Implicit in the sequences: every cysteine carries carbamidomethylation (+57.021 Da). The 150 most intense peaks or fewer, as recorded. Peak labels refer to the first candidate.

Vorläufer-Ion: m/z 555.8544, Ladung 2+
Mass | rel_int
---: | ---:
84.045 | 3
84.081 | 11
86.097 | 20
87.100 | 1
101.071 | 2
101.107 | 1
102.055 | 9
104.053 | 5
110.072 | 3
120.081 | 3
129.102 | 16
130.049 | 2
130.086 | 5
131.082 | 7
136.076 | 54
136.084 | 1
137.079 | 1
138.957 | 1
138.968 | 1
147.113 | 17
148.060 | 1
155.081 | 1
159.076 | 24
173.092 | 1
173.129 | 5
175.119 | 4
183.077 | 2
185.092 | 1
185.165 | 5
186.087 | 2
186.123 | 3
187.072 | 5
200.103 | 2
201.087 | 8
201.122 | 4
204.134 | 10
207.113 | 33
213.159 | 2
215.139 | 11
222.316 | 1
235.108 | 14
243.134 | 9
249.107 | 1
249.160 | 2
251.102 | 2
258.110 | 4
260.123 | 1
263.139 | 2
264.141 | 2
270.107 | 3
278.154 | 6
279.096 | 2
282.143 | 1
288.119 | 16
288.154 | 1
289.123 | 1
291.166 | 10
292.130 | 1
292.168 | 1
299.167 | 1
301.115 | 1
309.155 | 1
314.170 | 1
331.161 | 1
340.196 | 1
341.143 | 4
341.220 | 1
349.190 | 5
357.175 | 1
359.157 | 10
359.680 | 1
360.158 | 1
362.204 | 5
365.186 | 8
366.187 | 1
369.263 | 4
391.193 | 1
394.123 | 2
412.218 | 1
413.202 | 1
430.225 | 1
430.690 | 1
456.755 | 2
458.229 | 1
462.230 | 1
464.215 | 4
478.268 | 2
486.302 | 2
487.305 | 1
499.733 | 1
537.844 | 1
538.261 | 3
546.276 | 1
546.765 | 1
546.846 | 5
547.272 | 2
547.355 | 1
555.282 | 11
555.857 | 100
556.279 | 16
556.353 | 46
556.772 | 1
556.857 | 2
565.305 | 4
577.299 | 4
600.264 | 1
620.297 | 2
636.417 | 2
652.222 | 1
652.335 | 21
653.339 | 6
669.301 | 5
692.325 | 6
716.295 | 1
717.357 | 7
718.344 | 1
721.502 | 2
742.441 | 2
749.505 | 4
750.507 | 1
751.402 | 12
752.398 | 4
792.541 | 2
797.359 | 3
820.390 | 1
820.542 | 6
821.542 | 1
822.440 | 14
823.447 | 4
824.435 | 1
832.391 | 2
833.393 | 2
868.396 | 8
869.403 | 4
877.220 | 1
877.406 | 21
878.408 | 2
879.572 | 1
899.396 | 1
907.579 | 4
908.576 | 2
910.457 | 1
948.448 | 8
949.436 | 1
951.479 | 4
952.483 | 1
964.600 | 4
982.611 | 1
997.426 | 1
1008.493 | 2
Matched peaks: 84.081 immonium K-NH3, 86.097 immonium L/I, 87.100 immonium L/I M+1, 101.107 immonium K, 129.102 y1-H2O, 130.086 y1-NH3, 147.113 y1, 185.165 a2, 186.123 y2-H2O, 204.134 y2, 213.159 b2, 291.166 y3, 292.168 y3 M+1, 362.204 y4, 369.263 b3, 546.846 precursor-H2O++, 555.857 precursor++, 636.417 b6, 742.441 y8, 749.505 b7, 750.507 b7 M+1, 792.541 a8, 820.542 b8, 821.542 b8 M+1, 907.579 b9, 908.576 b9 M+1, 964.600 b10
Peptide call: IVRPLGIASGK [0.99]
Modifications: none
Calculated mass: 1109.6921 Da
Mass error: +2.0 ppm
Cleavages seen: 7 of 10
From protein: Uncharacterized protein (PSYICH_LOCUS8387, A0A9P0D1C8)
Order not fixed by the main ion series: I1-V2, P4-G6
Looks chimeric with: TGEAVSSISMK, 2+, precursor 555.28. Ions: 159.076 b2, 278.154 y2, 288.119 b3, 359.157 b4, 365.186 y3, 478.268 y4, 565.305 y5, 652.335 y6, 751.402 y7, 822.440 y8, 951.479 y9

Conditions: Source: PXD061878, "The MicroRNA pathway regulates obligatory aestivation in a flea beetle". Organism(s): Psylliodes chrysocephalus. The study asks whether the microRNA pathway regulates obligatory summer dormancy (aestivation) in the cabbage stem flea beetle. Female adults fed dsRNA against Dicer-1 and Drosha, or control dsRNA against GFP, were sampled before aestivation (5 days) and during aestivation (15 days), with controls also at 30 days. Whole-body proteomes were compared by label-free quantification. Recorded for this sample: material: whole body, adult females (pool of 4). Enzyme used for proteolysis: trypsin. Precursors were fragmented using HCD; instrument: Q Exactive.